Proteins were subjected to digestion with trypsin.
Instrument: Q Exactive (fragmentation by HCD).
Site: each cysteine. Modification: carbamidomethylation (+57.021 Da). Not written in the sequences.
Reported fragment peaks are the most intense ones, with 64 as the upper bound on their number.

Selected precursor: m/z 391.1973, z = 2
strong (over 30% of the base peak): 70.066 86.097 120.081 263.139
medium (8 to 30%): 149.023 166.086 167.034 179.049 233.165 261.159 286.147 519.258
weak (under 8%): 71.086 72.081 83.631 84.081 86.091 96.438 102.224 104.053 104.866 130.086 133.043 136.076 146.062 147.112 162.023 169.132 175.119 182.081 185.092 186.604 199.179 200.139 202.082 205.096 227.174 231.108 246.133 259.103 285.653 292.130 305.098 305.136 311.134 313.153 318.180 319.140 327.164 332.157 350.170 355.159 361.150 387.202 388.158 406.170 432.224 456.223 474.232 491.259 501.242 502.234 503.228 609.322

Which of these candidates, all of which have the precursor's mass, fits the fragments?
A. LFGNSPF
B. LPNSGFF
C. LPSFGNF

Answer: A
Count of matched b and y ions: 7 for A, 2 for B and 1 for C.

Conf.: good, 90%
Assigned peaks:
ion	m/z
Imm-P	70.066
y2	263.139
Imm-L/I	86.097
Imm-F	120.081
a2	233.165
y1	166.086
b5	519.258
b2	261.159
internal FGNS	406.170
internal GNS	259.103
b5-H2O	501.242
internal FGN	319.140
y3	350.170
y3-H2O	332.157
b3	318.180
b5-NH3	502.234
a5	491.259
internal SP	185.092
b4	432.224
internal NS	202.082
y5-H2O	503.228
internal FG	205.096